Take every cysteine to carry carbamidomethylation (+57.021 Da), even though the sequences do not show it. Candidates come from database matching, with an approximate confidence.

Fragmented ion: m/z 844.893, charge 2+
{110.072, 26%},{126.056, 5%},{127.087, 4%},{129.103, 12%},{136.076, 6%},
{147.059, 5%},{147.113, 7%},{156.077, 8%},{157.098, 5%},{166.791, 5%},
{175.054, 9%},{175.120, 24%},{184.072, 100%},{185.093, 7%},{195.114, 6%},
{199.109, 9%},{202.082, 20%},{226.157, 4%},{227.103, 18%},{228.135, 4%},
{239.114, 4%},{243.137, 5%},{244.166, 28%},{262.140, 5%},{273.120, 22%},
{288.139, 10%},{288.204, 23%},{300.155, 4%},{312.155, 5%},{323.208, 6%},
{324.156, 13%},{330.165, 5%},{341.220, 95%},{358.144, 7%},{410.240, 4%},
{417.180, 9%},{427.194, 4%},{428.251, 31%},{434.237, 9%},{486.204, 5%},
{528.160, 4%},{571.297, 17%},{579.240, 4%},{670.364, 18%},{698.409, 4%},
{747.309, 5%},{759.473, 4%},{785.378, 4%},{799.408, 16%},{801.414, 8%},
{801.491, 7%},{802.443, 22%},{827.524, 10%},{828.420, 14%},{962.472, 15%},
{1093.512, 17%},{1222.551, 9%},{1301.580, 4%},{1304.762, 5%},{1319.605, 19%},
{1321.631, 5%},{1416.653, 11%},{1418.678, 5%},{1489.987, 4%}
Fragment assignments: b2-H2O at 184.072, imm(H) at 110.072, y1 at 175.120, b3 at 273.120, b2 at 202.082, y11 at 1319.605, y6 at 670.364, PE internal at 227.103, y5 at 571.297, y9 at 1093.512, y7 at 799.408, y8 at 962.472, PPE internal at 324.156, y12 at 1416.653, y10 at 1222.551, y4 at 434.237, PE-CO internal at 199.109, PEM internal at 358.144, imm(Y) at 136.076, PP internal at 195.114, PPEMYE internal at 747.309, HT internal at 239.114
Candidate: (+43.01)-SAAPPEMYEVHTASR
Estimated confidence: secure
Also possible: n/a
Modified residues: carbamylation on the N-terminus
Theoretical neutral mass: 1687.7624 Da
Explained intensity: 48%
Bond coverage: 11 of 14
From protein: Rho guanine nucleotide exchange factor 2 (ARHGEF2, Q92974)
Neutral mass: 1687.771 Da

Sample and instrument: Species sampled: Homo sapiens. Fragmentation | HCD.